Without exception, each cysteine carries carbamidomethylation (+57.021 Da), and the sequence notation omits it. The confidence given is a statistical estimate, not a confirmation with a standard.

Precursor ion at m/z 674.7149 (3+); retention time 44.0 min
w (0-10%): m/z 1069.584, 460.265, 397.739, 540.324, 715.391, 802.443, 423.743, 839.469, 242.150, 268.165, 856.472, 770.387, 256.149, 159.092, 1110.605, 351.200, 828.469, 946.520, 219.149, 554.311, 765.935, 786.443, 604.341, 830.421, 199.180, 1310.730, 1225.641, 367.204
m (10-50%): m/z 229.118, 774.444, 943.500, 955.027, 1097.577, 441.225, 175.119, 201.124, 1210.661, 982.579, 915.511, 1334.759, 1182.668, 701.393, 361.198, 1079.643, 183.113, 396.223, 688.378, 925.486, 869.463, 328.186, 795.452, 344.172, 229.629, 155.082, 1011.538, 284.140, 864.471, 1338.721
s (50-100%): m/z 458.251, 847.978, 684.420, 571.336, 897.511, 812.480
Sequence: LDVFGRPASPGLQLLPWR (secure, 99%)
PTMs: none
Molecular formula: C95H148N26O23
Calculated monoisotopic mass: 2021.1211 Da
Mass error: +0.9 ppm
Share of listed intensity explained: 86%
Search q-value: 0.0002
Observed mass: 2021.123 Da
Fragment annotation: PG internal at 155.082 | immonium W at 159.092 | y1+ at 175.119 | a2+ at 201.124 | b2+ at 229.118 | y3++ at 229.629 | LQ internal at 242.150 | PGL internal at 268.165 | PW internal at 284.140 | b3+ at 328.186 | y2-NH3+ at 344.172 | y2+ at 361.198 | PGLQ internal at 396.223 | y3-NH3+ at 441.225 | y3+ at 458.251 | VFGR internal at 460.265 | y9++ at 540.324 | y4-NH3+ at 554.311 | y4+ at 571.336 | y5+ at 684.420 | b6+ at 688.378 | y14-NH3++ at 765.935 | y14++ at 774.444 | y6-NH3+ at 795.452 | y6+ at 812.480 | a8+ at 828.469 | y15-NH3++ at 839.469 | y15++ at 847.978 | b8+ at 856.472 | y16++ at 897.511 | b17-H2O++ at 915.511 | b9-H2O+ at 925.486 | b9+ at 943.500 | y17-NH3++ at 946.520 | y17++ at 955.027 | y8+ at 982.579 | a11+ at 1069.584 | y9+ at 1079.643 | b11+ at 1097.577 | a12+ at 1182.668 | b12+ at 1210.661 | a13+ at 1310.730 | y12+ at 1334.759 | b13+ at 1338.721

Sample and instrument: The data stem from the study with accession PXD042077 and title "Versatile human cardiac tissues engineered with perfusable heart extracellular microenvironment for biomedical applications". The biological material was derived from Sus scrofa domesticus. Porcine hearts decellularized and processed to ECM hydrogel; bottom-up proteomics digestion; LC-MS/MS on Q Exactive HF. The sample: material: decellularized heart extracellular matrix hydrogel. The peptides result from digestion with trypsin. Fragmentation: HCD; instrument: Q Exactive HF.